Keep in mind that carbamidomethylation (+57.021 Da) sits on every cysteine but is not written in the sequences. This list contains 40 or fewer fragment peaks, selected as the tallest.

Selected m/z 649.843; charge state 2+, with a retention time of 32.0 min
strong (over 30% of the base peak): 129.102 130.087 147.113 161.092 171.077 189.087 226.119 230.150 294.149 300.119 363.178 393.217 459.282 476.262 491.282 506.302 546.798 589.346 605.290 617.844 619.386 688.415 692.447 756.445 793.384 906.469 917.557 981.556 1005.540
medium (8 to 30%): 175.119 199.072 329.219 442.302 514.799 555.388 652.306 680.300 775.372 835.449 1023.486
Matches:
  TSEPQHLLVM[Oxidation]K (confidence 0.99)
PTMs: oxidation on M10 | Chemical formula: C56H95N15O18S | Calculated monoisotopic mass: 1297.6700 Da | Matched intensity: 92% | Protein's organism: Homo sapiens | Neutral mass: 1297.671 Da
Labelled peaks: 147.113 y1; 294.149 y2; 393.217 y3; 506.302 y4; 619.386 y5; 756.445 y6; 981.556 y8; 491.282 y8 2+; 189.087 b2; 680.300 b6; 793.384 b7; 906.469 b8; 1005.540 b9; 129.102 y1-H2O; 130.087 y1-NH3; 230.150 y2-CH4SO; 329.219 y3-CH4SO; 442.302 y4-CH4SO; 555.388 y5-CH4SO; 692.447 y6-CH4SO; 917.557 y8-CH4SO; 459.282 y8-CH4SO 2+; 546.798 y9-H2O 2+; 171.077 b2-H2O; 300.119 b3-H2O; 775.372 b7-H2O; 161.092 a2; 652.306 a6; 617.844 precursor-CH4SO 2+; 226.119 int PQ; 363.178 int PQH; 476.262 int PQHL; 589.346 int PQHLL; 688.415 int PQHLLV

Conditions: In terms of species, the sample is from Homo sapiens. Sample details: clinical group: histologically normal; time: fetal; material: gut; extract: basic reversed-phase peptide fractionation; method: basic reversed-phase fractionation, LTQ Orbitrap Elite; fraction: 10. Fragmentation technique: HCD.